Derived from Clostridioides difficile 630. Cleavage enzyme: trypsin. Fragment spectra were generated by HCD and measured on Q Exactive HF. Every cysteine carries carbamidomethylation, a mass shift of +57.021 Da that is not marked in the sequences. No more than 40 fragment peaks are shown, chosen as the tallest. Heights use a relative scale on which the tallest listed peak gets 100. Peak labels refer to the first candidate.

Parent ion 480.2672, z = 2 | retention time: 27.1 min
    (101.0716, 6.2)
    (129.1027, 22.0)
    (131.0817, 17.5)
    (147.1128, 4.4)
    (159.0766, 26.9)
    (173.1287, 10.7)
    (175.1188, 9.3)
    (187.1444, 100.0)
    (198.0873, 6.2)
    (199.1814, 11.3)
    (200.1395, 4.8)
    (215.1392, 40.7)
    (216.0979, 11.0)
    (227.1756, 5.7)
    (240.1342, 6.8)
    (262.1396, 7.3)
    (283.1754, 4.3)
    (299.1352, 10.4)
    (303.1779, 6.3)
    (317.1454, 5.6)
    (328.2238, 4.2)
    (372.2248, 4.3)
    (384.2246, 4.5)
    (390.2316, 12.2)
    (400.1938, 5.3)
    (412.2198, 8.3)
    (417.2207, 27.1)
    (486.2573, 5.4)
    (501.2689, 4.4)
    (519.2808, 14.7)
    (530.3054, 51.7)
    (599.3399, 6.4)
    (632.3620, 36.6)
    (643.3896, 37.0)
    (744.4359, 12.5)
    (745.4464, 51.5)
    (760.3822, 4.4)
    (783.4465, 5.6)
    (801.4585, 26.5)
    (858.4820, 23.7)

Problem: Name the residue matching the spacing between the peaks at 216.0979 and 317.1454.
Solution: Measured gap 101.0475 versus residue mass 101.0477: a match to threonine (T).

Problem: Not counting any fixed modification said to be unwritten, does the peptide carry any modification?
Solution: No, none.

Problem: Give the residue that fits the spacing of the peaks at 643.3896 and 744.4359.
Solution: For a gap of 101.0463, the match is threonine (T), with residue mass 101.0477.

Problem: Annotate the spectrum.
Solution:
175.1188  y1
303.1779  y2
417.2207  y3
530.3054  y4
643.3896  y5
744.4359  y6
801.4585  y7
858.4820  y8
159.0766  b2
216.0979  b3
317.1454  b4
400.1938  y3-NH3
783.4465  y7-H2O
198.0873  b3-H2O
299.1352  b4-H2O
412.2198  b5-H2O
131.0817  a2
187.1444  int TL-CO
199.1814  int LL-CO
215.1392  int TL
227.1756  int LL
328.2238  int TLL
101.0716  imm. Q

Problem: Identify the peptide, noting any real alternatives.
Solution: TGGTLLNQR (near certain, 99%)

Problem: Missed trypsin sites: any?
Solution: No missed sites.

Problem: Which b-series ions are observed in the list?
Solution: b2, b3 and b4.

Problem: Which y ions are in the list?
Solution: y1, y2, y3, y4, y5, y6, y7 and y8.

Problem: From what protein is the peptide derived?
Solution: Trans-4-hydroxy-L-proline dehydratase (pflD, A0A031WDE4), residues 698 to 706; number of other genes with the same peptide: 3.